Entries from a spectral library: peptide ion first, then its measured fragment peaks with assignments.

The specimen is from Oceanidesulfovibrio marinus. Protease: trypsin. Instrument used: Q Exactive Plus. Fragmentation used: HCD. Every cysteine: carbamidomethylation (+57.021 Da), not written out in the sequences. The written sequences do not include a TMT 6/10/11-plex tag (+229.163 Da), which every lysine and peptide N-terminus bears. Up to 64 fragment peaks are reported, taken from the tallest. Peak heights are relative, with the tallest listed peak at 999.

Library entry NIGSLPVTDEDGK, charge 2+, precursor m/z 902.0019
(100.223 129),
(100.227 118),
(100.275 94),
(100.279 124),
(173.149 77),
(175.156 73),
(176.159 85),
(225.498 66),
(230.170 999) (intact tag),
(248.180 113),
(330.233 124),
(344.212 453) (b1),
(358.228 650),
(376.275 461) (y1),
(429.302 237) (a2),
(433.297 995) (y2),
(447.312 172),
(457.296 724) (b2),
(504.334 292),
(514.318 140) (b3),
(528.334 215),
(548.323 90) (y3),
(601.350 343) (b4),
(617.417 96),
(618.421 98),
(657.376 229),
(677.366 242) (y4),
(686.438 131) (a5),
(696.424 104) (b5-H2O),
(714.434 549) (b5),
(728.413 150),
(729.417 163),
(731.462 152),
(732.464 185),
(799.451 122),
(800.454 165),
(830.528 73),
(831.532 121),
(869.946 260),
(893.032 277),
(893.527 422) (b7-NH3),
(894.007 183),
(910.554 80) (b7),
(972.536 81),
(1002.612 61),
(1003.617 119),
(1071.611 95),
(1072.610 113),
(1074.652 112),
(1089.561 464) (y8),
(1126.628 87) (b9),
(1145.691 113),
(1146.694 113),
(1186.651 63),
(1275.739 88),
(1299.735 68),
(1345.766 87),
(1346.741 147),
(1347.683 65),
(1370.698 165) (b11),
(1445.844 129),
(1573.879 65),
(1644.921 111),
(1645.911 175)
Probability correct: 0.99

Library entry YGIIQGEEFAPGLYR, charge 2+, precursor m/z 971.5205
(107.943 252),
(107.948 159),
(107.999 286),
(108.004 178),
(108.055 153),
(108.059 96),
(120.081 116) (immonium F),
(136.075 60) (immonium Y),
(155.081 84) (int. PG),
(157.108 51) (y1-H2O),
(173.150 67),
(175.119 568) (y1),
(175.156 65),
(176.159 74),
(188.159 52),
(230.170 999) (intact tag),
(242.871 71),
(242.887 64),
(242.996 83),
(243.012 69),
(268.165 130) (int. PGL),
(321.155 110) (y2-NH3),
(338.181 101) (y2),
(365.238 235) (a1),
(376.275 117),
(377.237 51),
(393.232 603) (b1),
(403.232 75),
(431.227 51) (int. PGLY),
(450.254 477) (b2),
(535.343 345) (a3),
(539.338 71),
(545.308 101),
(563.338 874) (b3),
(588.312 330) (y5-NH3),
(605.340 532) (y5),
(648.426 57) (a4),
(659.348 44) (y6-NH3),
(676.376 77) (y6),
(676.426 511) (b4),
(776.485 76) (a5),
(804.481 407) (b5),
(823.445 259) (y7),
(861.501 69) (b6),
(918.012 278),
(952.487 172) (y8),
(962.512 160) (prec-H2O(2+)),
(963.009 267) (prec-NH3(2+)),
(990.544 172) (b7),
(1081.523 42) (y9),
(1119.588 260) (b8),
(1138.550 385) (y10),
(1248.599 54) (y11-H2O),
(1249.587 119) (y11-NH3),
(1266.628 361),
(1337.691 410) (b10),
(1379.693 355) (y12),
(1492.772 88) (y13),
(1549.798 264) (y14),
(1712.862 115),
(1767.904 55) (b14),
(1768.888 68),
(1783.903 129),
(1784.902 316)
Probability correct: 0.99

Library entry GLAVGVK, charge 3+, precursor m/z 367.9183
(104.053 66),
(110.071 23),
(112.087 13),
(120.081 38),
(133.032 59),
(136.075 12),
(149.023 13),
(150.058 217),
(157.097 56) (int. VG),
(175.119 26),
(176.159 14),
(187.143 20),
(193.966 30),
(211.977 27),
(215.138 17),
(220.467 26),
(220.478 21),
(221.095 50),
(221.975 17),
(225.042 61),
(227.021 12),
(230.170 164) (intact tag),
(233.050 35),
(238.175 22) (y2(2+)),
(243.174 17),
(247.197 12),
(248.180 198),
(250.028 41),
(255.007 18),
(261.171 54),
(267.080 13),
(268.039 38),
(286.009 12),
(287.191 45) (b1),
(288.598 14),
(295.102 20),
(331.217 31),
(331.254 15),
(339.232 16),
(344.975 19),
(359.247 13) (y1-NH3),
(372.280 68) (a2),
(375.271 33),
(376.275 999) (y1),
(388.058 14),
(400.275 278) (b2),
(433.296 38),
(443.318 106) (a3),
(444.298 69),
(447.311 12),
(470.309 30),
(471.312 799) (b3),
(475.343 113) (y2),
(487.344 25),
(489.359 23),
(515.338 193) (y3-NH3),
(517.116 36),
(532.365 387) (y3),
(540.845 19),
(542.386 35) (a4),
(570.380 112) (b4),
(586.375 89),
(627.402 253) (b5),
(631.432 13) (y4)
Probability correct: 0.98

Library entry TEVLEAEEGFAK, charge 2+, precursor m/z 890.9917
(173.149 93),
(175.118 40),
(175.156 73),
(176.160 108),
(222.617 43),
(222.740 136),
(222.754 98),
(222.865 95),
(222.879 81),
(230.170 999) (intact tag),
(301.666 61),
(303.222 111) (a1),
(331.217 316) (b1),
(376.275 793) (y1),
(432.265 75) (a2),
(446.243 127) (y6-H2O(2+)),
(447.312 412) (y2),
(460.260 786) (b2),
(531.333 152) (a3),
(559.328 691) (b3),
(575.288 71),
(594.379 98) (y3),
(606.365 60),
(646.325 73),
(651.401 545) (y4),
(672.412 438) (b4),
(705.433 40),
(706.437 50),
(760.410 43),
(773.461 57) (a5),
(777.346 50),
(780.445 324) (y5),
(801.455 650) (b5),
(812.432 44),
(818.518 53),
(819.521 62),
(859.451 75),
(868.490 51),
(868.976 109),
(872.492 288) (b6),
(881.489 176),
(881.985 572) (prec-H2O(2+)),
(909.490 229) (y6),
(961.469 49),
(962.472 68),
(980.524 450) (y7),
(1001.533 254) (b7),
(1021.579 75),
(1091.564 43) (y8-H2O),
(1109.567 331) (y8),
(1130.576 287) (b8),
(1187.594 144) (b9),
(1222.653 352) (y9),
(1306.680 59) (a10),
(1321.720 166) (y10),
(1334.661 114) (b10),
(1404.704 48),
(1405.707 131) (b11),
(1450.754 109) (y11),
(1550.812 46),
(1551.812 152),
(1607.828 42),
(1622.848 347),
(1623.849 410)
Probability correct: 0.99